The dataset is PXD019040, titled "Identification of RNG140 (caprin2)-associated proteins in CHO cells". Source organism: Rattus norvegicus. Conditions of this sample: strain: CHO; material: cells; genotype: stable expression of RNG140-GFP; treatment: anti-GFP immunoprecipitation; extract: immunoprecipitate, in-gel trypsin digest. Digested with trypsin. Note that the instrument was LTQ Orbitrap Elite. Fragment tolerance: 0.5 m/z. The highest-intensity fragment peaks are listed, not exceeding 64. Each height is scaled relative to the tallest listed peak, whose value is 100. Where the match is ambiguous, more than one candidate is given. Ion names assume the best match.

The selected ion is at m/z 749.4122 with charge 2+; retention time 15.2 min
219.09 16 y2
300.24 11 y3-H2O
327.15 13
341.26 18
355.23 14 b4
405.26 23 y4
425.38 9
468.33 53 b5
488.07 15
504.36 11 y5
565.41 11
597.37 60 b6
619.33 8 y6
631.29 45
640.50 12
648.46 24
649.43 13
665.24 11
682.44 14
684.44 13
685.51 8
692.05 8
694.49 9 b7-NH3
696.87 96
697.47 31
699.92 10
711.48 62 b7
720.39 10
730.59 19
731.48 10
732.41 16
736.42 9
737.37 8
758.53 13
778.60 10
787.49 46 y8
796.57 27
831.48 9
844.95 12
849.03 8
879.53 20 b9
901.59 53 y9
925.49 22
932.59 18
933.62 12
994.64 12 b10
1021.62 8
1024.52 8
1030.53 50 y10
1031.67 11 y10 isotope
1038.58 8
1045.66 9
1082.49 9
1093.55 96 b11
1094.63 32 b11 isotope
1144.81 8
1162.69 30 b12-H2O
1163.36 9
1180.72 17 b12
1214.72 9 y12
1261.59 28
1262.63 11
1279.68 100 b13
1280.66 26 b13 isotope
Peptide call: AIVAIENPADVSVIS
Match probability: 99%
PTMs: none | Chemical formula: C66H112N16O23 | Calculated mass: 1496.8086 Da | Mass error: +0.8 ppm | Matched intensity: 54% | Bonds covered: 10 of 14 | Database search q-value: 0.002 | Measured neutral mass: 1496.810 Da | Cleavage: one end was not made by the enzyme | Order not fixed by the main ion series: A1-V3, P8-A9, I14-S15